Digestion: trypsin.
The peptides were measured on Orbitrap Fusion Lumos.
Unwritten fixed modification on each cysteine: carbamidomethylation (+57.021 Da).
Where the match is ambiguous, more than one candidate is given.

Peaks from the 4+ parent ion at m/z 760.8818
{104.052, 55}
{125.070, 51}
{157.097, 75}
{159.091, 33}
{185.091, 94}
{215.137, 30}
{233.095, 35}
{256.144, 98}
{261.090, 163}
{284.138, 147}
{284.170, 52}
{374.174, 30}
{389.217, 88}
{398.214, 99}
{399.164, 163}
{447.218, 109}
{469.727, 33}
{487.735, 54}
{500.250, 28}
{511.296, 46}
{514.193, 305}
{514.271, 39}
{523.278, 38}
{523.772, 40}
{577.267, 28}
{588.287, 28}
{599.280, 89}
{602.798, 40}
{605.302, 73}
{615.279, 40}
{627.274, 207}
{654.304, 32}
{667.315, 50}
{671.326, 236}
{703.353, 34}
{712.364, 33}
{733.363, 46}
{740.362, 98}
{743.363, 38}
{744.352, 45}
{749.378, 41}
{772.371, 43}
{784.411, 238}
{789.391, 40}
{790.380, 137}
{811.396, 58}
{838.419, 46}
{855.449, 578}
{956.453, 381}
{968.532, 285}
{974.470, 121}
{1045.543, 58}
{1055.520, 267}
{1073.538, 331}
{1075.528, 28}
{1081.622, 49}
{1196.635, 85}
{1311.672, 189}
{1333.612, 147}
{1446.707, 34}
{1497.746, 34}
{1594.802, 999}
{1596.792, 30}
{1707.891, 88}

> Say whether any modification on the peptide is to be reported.
Modifications to report: none.

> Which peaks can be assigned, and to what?
y2 (284.170), y3 (398.214), y4 (511.296), y5 (671.326), y6 (784.411), y7 (855.449), y8 (968.532), y9 (1081.622), y10 (1196.635), y11 (1311.672), y12 (1497.746), y12++ (749.378), y13 (1594.802), y14 (1707.891), b2 (185.091), b6 (605.302), b8 (733.363), b9 (790.380), b11 (974.470), b11++ (487.735), b12 (1073.538), b13++ (602.798), b14 (1333.612), b14++ (667.315), b15 (1446.707), b16++ (772.371), y5-NH3 (654.304), y7-NH3 (838.419), y12-H2O++ (740.362), y13-NH3++ (789.391), b11-H2O (956.453), b12-H2O (1055.520), a2 (157.097), a12 (1045.543), int ME-CO (233.095), int PW-CO (256.144), int ME (261.090), int PW (284.138), int MEI (374.174), int PWD (399.164), int PWDD (514.193), int PWDDL (627.274), Imm-M (104.052), Imm-W (159.091)

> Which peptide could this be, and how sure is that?
SPSPVHGAGPSVMEIPWDDLIALCINHK, 0.99

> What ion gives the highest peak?
m/z 1594.802 represents y13, namely the last 13 residues (PWDDLIALCINHK), charge 1+.

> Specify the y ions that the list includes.
y2, y3, y4, y5, y6, y7, y8, y9, y10, y11, y12, y13 and y14.

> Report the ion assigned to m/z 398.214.
Peak m/z 398.214 -> y3: the last 3 residues (NHK), charge 1+.